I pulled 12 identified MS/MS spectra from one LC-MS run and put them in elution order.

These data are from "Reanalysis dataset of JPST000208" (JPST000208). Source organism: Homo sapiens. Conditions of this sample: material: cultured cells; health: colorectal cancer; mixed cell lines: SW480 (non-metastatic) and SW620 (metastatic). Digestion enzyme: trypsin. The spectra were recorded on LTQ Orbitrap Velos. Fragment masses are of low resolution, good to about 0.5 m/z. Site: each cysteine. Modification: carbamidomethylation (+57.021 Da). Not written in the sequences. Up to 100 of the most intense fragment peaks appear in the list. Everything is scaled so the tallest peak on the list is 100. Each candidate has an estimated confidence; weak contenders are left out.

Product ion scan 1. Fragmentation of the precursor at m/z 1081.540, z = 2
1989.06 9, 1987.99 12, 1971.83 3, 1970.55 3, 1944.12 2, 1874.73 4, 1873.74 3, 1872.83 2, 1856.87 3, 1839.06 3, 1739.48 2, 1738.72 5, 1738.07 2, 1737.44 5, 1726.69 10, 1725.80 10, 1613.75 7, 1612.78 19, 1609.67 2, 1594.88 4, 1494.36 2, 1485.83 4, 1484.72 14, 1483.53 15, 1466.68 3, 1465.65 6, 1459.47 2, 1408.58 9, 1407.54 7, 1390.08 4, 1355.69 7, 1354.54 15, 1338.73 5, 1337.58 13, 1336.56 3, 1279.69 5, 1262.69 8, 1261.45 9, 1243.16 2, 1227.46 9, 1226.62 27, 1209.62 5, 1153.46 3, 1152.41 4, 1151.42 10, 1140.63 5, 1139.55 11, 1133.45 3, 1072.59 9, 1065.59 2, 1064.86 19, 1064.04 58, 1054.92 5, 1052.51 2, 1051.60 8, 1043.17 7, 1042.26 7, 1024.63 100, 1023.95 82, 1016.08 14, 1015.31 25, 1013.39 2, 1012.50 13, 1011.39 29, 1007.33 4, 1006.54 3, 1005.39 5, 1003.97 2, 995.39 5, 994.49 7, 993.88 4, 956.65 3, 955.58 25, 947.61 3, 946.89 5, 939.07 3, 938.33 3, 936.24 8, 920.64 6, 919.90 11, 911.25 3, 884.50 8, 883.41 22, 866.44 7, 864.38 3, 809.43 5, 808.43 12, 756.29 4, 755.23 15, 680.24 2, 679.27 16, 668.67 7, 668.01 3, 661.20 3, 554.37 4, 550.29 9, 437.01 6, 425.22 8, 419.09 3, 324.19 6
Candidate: DHALLEEQSKQQSNEHLR - 0.99
Theoretical neutral mass: 2161.0512 Da
Interpreted peaks:
mz,ion
1023.95,y17++
1011.39,y8
1226.62,y10
955.58,y16++
883.41,y7
1612.78,y13
679.27,b6
755.23,y6
1354.54,y11
1483.53,y12
1484.72,y12 iso1
1012.50,y8 iso1
1337.58,y11-NH3
1987.99,b17
808.43,b7
1139.55,y9
919.90,y15++
1725.80,y14
1151.42,b10
1726.69,y14 iso1
1261.45,b11-H2O
1072.59,parent-H2O++
550.29,b5
1989.06,b17 iso1
1227.46,y10 iso1
425.22,y3
884.50,y7 iso1
936.24,b8
1355.69,y11 iso1
1407.54,b12
866.44,y7-NH3
1613.75,y13 iso1
1465.65,y12-H2O
324.19,b3
437.01,b4
1338.73,y11-NH3 iso1
1005.39,b9-H2O
809.43,b7 iso1
1140.63,y9 iso1
1209.62,y10-NH3
1279.69,b11
756.29,y6 iso1
554.37,y4
1874.73,b16
1152.41,b10 iso1
1856.87,b16-H2O
1133.45,b10-H2O
419.09,b4-H2O
1336.56,y11-H2O
1839.06,y15
661.20,b6-H2O
680.24,b6 iso1

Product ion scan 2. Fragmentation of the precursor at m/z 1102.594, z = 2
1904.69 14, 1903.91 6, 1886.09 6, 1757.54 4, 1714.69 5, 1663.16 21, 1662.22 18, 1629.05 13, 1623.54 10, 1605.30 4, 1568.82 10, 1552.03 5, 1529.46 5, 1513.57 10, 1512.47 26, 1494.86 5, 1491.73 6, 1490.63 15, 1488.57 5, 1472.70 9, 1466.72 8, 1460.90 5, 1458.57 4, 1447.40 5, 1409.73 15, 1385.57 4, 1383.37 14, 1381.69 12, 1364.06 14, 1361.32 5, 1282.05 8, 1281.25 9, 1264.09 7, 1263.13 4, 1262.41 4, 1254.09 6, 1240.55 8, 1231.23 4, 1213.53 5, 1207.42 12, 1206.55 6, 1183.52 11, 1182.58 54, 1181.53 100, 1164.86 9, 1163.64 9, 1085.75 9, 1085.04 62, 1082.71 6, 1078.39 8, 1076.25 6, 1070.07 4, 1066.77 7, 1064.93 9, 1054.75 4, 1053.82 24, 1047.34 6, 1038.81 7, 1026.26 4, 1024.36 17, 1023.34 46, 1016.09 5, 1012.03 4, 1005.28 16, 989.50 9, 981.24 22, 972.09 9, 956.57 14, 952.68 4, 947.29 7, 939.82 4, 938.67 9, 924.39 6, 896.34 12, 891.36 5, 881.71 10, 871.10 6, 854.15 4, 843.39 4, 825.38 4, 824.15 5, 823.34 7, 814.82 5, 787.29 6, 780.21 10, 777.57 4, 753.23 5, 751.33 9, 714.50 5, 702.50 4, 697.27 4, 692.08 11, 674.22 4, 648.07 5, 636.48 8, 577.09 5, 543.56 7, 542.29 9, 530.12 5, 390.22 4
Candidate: VKGEYDMTVPKLEGDLKGPK - 0.99
Theoretical neutral mass: 2203.1559 Da
Interpreted peaks:
mz,ion
1181.53,y11
1182.58,y11 iso1
1023.34,b9
981.24,b18++
1024.36,b9 iso1
1005.28,b9-H2O
1490.63,b13
956.57,y9
896.34,a8
1381.69,y13
692.08,b6
1472.70,b13-H2O
542.29,y5
1163.64,y11-H2O
823.34,b7
1903.91,b17
924.39,b8
1491.73,b13 iso1
1494.86,y14-H2O
577.09,b5
714.50,y7
697.27,y7-NH3
674.22,b6-H2O
843.39,y8

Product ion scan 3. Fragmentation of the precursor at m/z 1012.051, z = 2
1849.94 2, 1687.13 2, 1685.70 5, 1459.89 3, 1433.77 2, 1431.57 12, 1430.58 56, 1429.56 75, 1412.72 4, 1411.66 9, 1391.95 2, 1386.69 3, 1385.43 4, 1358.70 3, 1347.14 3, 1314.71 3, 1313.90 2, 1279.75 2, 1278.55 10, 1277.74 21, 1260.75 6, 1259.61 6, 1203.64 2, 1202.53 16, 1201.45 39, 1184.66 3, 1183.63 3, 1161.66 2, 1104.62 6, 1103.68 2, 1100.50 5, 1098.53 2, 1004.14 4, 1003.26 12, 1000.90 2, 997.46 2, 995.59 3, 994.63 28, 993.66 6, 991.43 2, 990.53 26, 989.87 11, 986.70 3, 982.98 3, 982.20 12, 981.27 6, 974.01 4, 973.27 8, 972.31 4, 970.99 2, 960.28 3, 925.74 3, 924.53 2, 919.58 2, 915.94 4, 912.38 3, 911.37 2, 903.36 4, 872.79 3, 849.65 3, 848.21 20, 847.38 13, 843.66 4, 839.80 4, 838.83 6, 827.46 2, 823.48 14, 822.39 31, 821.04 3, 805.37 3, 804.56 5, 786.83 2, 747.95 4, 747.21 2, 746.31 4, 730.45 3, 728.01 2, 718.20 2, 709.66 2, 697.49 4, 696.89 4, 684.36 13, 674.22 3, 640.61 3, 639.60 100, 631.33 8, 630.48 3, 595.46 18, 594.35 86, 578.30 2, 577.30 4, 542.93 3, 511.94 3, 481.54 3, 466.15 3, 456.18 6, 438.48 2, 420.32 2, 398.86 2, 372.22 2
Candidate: TVESITDIRADIDKKYR - 0.99
Theoretical neutral mass: 2022.0746 Da
Interpreted peaks:
mz,ion
639.60,y10++
594.35,y4
1429.56,b13
1430.58,b13 iso1
1201.45,b11
822.39,y6
990.53,y8-H2O
1277.74,y10
595.46,y4 iso1
1202.53,b11 iso1
823.48,y6 iso1
847.38,y14++
1003.26,parent-H2O++
1278.55,y10 iso1
1411.66,b13-H2O
631.33,b6
1259.61,y10-H2O
746.31,b7
577.30,y4-NH3
696.89,y11++
466.15,y3
1183.63,b11-H2O
1314.71,b12
997.46,b9-H2O
747.21,b7 iso1

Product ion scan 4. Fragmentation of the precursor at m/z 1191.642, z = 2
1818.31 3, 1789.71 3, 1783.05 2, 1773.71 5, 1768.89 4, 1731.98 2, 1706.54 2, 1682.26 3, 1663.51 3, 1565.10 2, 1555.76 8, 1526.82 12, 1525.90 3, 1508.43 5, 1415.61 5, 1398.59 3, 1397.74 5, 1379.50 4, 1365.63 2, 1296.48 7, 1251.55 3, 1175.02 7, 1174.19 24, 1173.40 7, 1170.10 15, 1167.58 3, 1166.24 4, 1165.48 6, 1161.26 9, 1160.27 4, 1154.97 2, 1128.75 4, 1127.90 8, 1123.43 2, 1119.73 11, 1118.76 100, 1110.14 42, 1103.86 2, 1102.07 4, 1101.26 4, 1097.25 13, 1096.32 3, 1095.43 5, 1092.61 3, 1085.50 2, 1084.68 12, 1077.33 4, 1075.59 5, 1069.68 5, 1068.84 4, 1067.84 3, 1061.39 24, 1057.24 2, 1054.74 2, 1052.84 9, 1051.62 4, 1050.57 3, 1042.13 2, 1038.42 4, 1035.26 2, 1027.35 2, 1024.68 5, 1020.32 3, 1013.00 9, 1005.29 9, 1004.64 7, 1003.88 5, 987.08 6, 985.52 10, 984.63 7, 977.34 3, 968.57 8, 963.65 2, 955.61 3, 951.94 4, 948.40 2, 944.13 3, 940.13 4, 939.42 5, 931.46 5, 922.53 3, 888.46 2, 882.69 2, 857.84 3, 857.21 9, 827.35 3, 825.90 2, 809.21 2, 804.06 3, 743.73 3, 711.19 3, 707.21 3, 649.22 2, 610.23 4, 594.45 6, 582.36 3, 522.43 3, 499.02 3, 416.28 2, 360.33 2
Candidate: TQEKEQIKTLNNKFASFIDK - 0.99
Theoretical neutral mass: 2381.2591 Da
Interpreted peaks:
mz,ion
1118.76,b19++
1061.39,b18++
985.52,b8
1013.00,y17++
857.21,b7
1555.76,b13
1165.48,y10-H2O
1773.71,b15
1397.74,y12
1398.59,y12 iso1
827.35,y7
809.21,y7-H2O

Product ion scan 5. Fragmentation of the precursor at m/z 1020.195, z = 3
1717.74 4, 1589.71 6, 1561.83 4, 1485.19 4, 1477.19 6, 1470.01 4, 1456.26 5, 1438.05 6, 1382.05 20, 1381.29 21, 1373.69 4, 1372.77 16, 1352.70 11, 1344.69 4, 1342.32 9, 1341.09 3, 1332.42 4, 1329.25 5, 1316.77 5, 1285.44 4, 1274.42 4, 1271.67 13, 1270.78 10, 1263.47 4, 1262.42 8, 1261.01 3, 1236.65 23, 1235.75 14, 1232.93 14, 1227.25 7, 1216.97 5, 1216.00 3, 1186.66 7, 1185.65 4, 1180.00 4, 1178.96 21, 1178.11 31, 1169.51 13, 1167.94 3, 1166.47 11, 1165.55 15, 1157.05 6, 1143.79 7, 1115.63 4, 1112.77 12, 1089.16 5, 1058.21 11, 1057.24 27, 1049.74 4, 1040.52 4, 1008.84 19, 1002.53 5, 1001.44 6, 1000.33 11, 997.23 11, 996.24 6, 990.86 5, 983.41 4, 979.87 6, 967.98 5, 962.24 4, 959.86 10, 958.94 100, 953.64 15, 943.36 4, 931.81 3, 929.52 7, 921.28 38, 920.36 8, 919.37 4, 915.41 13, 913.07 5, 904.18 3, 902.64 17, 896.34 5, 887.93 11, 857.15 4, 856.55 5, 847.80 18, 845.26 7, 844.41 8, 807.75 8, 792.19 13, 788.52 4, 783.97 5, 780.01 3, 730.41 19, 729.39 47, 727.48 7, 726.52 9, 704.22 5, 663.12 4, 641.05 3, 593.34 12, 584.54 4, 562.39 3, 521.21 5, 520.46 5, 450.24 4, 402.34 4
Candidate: ALLGYADNQCKLELQGVKGGVDHAAAFGR - 0.99
Theoretical neutral mass: 3057.5454 Da
Interpreted peaks:
mz,ion
958.94,y27+++
729.39,y7
921.28,y26+++
1178.11,y22++
1057.24,y20++
1381.29,y26++
730.41,y7 iso1
1165.55,b22++
1235.75,y23++
792.19,y16++
593.34,y12++
1352.70,y25++
1000.33,y10
887.93,b16++
726.52,y15-H2O++
1262.42,y24-H2O++
844.41,y8
1589.71,b14
913.07,y18++
856.55,y17++
521.21,y5
704.22,b7
1040.52,y11-NH3
1717.74,b15
450.24,y4
1185.65,y12

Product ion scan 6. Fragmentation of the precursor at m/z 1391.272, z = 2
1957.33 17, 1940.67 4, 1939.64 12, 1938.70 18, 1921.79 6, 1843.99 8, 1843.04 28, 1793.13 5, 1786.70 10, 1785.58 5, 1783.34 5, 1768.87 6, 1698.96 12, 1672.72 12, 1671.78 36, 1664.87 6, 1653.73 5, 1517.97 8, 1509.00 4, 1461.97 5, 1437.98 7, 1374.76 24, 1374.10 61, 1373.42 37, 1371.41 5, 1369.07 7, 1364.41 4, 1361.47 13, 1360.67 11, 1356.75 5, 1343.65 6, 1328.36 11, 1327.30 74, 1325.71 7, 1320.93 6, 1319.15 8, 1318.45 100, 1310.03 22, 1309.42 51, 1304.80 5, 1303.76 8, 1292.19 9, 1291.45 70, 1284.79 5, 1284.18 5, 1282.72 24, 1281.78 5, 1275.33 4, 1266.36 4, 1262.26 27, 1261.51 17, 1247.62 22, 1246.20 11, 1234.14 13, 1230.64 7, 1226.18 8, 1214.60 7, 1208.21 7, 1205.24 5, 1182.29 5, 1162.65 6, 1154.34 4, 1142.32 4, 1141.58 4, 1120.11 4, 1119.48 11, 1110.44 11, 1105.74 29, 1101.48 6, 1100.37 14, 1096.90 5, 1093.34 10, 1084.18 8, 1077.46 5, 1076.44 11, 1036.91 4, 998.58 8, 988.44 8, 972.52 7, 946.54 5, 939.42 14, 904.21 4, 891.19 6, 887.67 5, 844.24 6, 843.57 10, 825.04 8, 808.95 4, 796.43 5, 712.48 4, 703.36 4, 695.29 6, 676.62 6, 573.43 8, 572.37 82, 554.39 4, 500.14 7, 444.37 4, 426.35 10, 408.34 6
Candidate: AENGKLVINGNPITIFQERDPSKIK - 0.99
Theoretical neutral mass: 2780.5185 Da
Interpreted peaks:
mz,ion
1318.45,b24++
572.37,y5
1291.45,y23++
1671.78,y14
1105.74,b20++
1843.04,y16
1247.62,y10
1261.51,b23++
939.42,b9
1100.37,y9
1234.14,y22++
1672.72,y14 iso1
1360.67,y11
1110.44,b11
843.57,y7
1093.34,b11-NH3
1303.76,b13-NH3
573.43,y5 iso1
1843.99,y16 iso1
500.14,b5
1230.64,y10-NH3
972.52,y8
1768.87,y15-NH3
1921.79,b18-NH3
1664.87,b16-NH3
1101.48,y9 iso1
1343.65,y11-NH3
695.29,b7-NH3
1304.80,b13-NH3 iso1
712.48,b7
554.39,y5-H2O
1141.58,y20++

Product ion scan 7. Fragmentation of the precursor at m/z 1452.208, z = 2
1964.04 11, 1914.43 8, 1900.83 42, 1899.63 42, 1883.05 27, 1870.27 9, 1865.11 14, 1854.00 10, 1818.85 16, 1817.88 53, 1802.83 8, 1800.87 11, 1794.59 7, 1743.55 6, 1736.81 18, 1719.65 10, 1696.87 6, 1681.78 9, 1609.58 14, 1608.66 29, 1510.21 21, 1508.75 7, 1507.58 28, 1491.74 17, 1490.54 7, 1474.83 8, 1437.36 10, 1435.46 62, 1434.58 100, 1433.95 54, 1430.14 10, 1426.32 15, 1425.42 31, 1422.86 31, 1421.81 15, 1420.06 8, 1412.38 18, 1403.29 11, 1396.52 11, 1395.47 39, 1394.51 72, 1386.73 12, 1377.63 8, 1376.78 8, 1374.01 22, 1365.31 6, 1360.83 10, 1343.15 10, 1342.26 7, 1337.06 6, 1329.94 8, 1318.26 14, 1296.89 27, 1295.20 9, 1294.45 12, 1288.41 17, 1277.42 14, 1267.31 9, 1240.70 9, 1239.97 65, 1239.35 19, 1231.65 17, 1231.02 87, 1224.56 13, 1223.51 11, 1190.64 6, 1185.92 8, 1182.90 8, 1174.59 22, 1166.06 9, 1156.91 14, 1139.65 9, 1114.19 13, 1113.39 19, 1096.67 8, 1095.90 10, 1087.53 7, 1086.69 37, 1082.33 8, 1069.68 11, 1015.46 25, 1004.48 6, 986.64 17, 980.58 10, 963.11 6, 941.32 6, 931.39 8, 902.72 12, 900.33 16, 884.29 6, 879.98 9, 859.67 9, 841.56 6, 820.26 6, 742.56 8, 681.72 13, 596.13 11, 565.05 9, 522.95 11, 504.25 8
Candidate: FYDLSSKYYQTIGNHASYYKDALR - 0.99
Theoretical neutral mass: 2902.3926 Da
Interpreted peaks:
mz,ion
1394.51,y12
1239.97,y21++
1817.88,b15
1899.63,y16
1395.47,y12 iso1
1086.69,y9
1608.66,y14
1507.58,y13
1015.46,y8
1736.81,y15
1491.74,b12-H2O
1818.85,b15 iso1
1277.42,b10-H2O
1609.58,y14 iso1
1223.51,y10
1800.87,b15-NH3
1095.90,y18++
1139.65,y19++ or a9
1490.54,y13-NH3
1508.75,y13 iso1
1087.53,y9 iso1
941.32,y16-H2O++
1004.48,b8
841.56,b7
1365.31,b23++

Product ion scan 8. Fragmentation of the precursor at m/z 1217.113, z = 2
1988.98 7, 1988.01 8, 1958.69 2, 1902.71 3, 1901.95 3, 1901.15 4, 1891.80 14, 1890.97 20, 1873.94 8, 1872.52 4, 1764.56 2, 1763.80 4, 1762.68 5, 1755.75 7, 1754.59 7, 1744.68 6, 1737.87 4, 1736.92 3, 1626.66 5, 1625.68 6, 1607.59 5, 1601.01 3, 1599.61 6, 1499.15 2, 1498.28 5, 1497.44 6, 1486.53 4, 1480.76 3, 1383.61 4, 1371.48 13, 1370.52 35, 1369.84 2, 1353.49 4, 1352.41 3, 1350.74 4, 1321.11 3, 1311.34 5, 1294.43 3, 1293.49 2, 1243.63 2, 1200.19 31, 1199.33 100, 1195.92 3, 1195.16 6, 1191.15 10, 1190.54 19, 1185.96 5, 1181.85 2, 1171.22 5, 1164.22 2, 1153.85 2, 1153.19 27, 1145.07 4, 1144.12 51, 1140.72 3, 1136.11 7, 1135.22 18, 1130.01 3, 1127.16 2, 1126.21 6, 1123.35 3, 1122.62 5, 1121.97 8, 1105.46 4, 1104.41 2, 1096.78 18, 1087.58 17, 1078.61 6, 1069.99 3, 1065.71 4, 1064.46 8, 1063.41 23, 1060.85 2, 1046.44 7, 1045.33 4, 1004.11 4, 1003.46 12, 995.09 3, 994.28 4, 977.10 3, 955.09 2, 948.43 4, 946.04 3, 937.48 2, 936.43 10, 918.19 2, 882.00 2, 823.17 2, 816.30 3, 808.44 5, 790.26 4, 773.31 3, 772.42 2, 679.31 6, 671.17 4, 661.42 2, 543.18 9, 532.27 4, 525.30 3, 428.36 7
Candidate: KIADDKYNDTFWKEFGTNIK - 0.99
Theoretical neutral mass: 2432.2012 Da
Interpreted peaks:
mz,ion
1144.12,b19++ or y19-H2O++
1370.52,y11
1153.19,y19++
1063.41,b9
1890.97,y15
1096.78,y18++
1087.58,b18++ or y18-H2O++
1891.80,y15 iso1
1371.48,y11 iso1
1003.46,y16++
936.43,y8
543.18,b5
1064.46,b9 iso1
1873.94,y15-NH3 or a15
1988.01,y16-H2O
1046.44,b9-NH3
428.36,b4
679.31,y6
1599.61,y13
1744.68,y14-H2O
1625.68,b13
1122.62,y9
1626.66,b13 iso1
1762.68,y14
808.44,y7
1607.59,b13-H2O
1045.33,b9-H2O
1105.46,y9-NH3
671.17,b6
948.43,b8
532.27,y5
1763.80,y14 iso1
1737.87,b14-NH3
790.26,y7-H2O
816.30,b7-H2O
525.30,b5-H2O
1294.43,b11-NH3
1293.49,b11-H2O
937.48,y8 iso1
1104.41,y9-H2O

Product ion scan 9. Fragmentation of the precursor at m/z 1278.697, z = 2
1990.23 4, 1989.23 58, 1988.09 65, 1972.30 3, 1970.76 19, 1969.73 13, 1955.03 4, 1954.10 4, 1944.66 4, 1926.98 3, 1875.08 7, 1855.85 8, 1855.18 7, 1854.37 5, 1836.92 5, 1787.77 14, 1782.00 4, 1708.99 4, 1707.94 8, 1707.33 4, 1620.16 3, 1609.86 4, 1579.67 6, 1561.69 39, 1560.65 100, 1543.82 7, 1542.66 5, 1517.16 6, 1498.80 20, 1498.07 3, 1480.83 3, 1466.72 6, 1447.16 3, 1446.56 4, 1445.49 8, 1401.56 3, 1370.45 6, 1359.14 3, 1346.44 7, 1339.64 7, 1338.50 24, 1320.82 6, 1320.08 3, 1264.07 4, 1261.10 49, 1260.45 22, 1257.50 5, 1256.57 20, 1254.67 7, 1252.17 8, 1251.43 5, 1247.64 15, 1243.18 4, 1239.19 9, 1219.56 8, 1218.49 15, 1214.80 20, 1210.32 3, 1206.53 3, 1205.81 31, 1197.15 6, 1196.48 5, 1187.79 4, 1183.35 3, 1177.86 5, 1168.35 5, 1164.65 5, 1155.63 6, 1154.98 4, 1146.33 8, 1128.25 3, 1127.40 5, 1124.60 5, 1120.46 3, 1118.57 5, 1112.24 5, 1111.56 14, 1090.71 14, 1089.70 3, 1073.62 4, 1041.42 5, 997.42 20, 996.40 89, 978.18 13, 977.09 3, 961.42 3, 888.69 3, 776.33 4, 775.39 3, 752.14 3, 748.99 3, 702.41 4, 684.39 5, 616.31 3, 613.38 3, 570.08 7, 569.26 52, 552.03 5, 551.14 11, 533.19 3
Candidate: TTTGNKVFGALKGAVDGGLSIPHSTK - 0.99
Theoretical neutral mass: 2555.3708 Da
Interpreted peaks:
mz,ion
1560.65,b16
996.40,y10
1988.09,b21
1989.23,b21 iso1
569.26,y5
1561.69,b16 iso1
1205.81,b25++
1338.50,y14
997.42,y10 iso1
1970.76,b21-NH3
1247.64,a13
1218.49,b12
1787.77,b19
1090.71,b11
1111.56,y11
551.14,y5-H2O
1707.94,y18
1219.56,b12 iso1
570.08,y5 iso1
1543.82,b16-NH3
1339.64,y14 iso1
1579.67,y16
1466.72,y15
1542.66,b16-H2O
1836.92,y19-H2O
702.41,b7
1708.99,y18 iso1

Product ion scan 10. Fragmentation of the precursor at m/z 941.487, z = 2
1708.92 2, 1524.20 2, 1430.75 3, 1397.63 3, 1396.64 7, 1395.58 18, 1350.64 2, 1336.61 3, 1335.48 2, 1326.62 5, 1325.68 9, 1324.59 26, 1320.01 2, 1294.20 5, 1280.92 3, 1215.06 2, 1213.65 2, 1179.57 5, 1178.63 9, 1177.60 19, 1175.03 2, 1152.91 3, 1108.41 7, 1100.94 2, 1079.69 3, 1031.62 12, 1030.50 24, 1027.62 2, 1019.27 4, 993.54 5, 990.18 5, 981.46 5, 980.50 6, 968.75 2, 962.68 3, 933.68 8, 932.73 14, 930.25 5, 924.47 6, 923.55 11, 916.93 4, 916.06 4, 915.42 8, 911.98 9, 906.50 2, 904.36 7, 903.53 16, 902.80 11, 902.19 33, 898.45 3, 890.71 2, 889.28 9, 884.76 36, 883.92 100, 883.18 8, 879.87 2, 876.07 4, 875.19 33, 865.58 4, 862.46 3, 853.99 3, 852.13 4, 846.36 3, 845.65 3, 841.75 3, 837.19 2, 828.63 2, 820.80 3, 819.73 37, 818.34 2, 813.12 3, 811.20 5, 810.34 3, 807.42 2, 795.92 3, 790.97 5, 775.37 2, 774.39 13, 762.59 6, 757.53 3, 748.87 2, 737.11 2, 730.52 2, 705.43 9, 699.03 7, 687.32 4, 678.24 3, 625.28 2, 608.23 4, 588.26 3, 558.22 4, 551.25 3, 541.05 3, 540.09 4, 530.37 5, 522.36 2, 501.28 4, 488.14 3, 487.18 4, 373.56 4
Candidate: DEGGKAFFKGAWSNVLR - 0.99
Theoretical neutral mass: 1880.9533 Da
Interpreted peaks:
mz,ion
883.92,y16++
819.73,y15++
902.19,y8
875.19,y16-H2O++
1324.59,y11
1030.50,y9
1177.60,y10
1395.58,y12
932.73,parent-H2O++
774.39,y6
1031.62,y9 iso1
1178.63,y10 iso1
1325.68,y11 iso1
705.43,b7
1396.64,y12 iso1
1108.41,b11
980.50,b9
540.09,b6-H2O
487.18,b5
558.22,b6
687.32,b7-H2O
501.28,y4
588.26,y5
775.37,y6 iso1

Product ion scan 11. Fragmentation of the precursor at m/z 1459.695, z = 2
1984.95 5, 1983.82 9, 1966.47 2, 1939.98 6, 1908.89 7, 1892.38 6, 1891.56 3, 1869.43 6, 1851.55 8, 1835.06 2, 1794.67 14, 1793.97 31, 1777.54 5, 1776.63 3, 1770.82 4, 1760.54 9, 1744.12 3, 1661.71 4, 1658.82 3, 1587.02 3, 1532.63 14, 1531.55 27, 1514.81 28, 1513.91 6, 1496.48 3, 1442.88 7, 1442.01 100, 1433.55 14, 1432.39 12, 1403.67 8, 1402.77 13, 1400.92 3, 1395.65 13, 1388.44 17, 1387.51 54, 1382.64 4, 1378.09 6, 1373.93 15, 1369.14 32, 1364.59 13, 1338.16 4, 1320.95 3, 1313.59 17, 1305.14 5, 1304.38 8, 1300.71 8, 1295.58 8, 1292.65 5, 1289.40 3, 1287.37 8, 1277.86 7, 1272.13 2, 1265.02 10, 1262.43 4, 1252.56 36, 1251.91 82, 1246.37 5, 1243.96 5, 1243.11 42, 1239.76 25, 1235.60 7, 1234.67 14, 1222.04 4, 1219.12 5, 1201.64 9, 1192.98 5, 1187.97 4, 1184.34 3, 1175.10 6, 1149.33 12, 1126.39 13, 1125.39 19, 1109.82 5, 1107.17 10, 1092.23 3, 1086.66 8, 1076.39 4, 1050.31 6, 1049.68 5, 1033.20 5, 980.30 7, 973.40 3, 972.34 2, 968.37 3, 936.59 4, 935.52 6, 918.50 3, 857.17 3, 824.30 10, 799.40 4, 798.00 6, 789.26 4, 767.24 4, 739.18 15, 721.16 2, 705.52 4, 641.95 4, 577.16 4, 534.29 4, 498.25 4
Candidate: ATAGDTHLGGEDFDNRLVNHFVEEFK - 0.99
Theoretical neutral mass: 2917.3631 Da
Interpreted peaks:
mz,ion
1251.91,y21++
1387.51,b14
1243.11,y21-H2O++
1793.97,y14
1514.81,y12-NH3
1531.55,y12
1125.39,b12
1388.44,b14 iso1
739.18,a8
1373.93,y24++
1532.63,y12 iso1
1364.59,y24-H2O++
1126.39,b12 iso1
824.30,b9
1107.17,b12-H2O
1201.64,y20++
1983.82,b19
1908.89,y15
1984.95,b19 iso1
767.24,b8
1770.82,b17
1338.16,y23++
534.29,y4-H2O

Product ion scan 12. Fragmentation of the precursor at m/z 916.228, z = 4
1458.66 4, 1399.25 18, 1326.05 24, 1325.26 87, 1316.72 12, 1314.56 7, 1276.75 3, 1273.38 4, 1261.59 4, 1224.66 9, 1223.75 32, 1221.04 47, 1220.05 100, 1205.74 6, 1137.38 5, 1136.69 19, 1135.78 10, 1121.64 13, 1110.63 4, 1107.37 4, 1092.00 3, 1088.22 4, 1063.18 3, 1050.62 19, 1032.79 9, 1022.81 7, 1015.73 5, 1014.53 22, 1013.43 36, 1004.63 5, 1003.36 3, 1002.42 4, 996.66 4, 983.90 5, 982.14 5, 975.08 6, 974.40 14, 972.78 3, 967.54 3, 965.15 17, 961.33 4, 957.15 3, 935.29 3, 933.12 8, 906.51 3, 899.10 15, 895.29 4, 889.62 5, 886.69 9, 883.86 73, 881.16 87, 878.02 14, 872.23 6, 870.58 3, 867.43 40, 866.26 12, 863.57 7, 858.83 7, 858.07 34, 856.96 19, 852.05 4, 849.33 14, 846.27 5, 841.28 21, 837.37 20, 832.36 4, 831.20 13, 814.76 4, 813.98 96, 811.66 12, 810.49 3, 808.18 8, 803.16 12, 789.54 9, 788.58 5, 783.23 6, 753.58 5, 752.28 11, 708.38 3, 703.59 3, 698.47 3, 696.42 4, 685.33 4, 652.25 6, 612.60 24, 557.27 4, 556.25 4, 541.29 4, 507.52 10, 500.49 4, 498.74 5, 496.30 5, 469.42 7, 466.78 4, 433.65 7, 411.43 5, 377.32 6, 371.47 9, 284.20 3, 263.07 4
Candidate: ERPISLGIFPLPAGDGLLTPDAQKGGETPGSEQWK - 0.99
Theoretical neutral mass: 3660.8788 Da
Interpreted peaks:
mz,ion
1220.05,y24++
813.98,y24+++
1325.26,y26++
883.86,y26+++
867.43,b17++
1013.43,b9
858.07,y16++
1223.75,b11
612.60,b11++
1014.53,b9 iso1
965.15,y18++
974.40,b19++
831.20,y7
866.26,b8
507.52,b9++
1224.66,b11 iso1
933.12,y27+++
1205.74,b11-H2O
753.58,b7
496.30,b4
832.36,y7 iso1
1110.63,b10
1276.75,y25++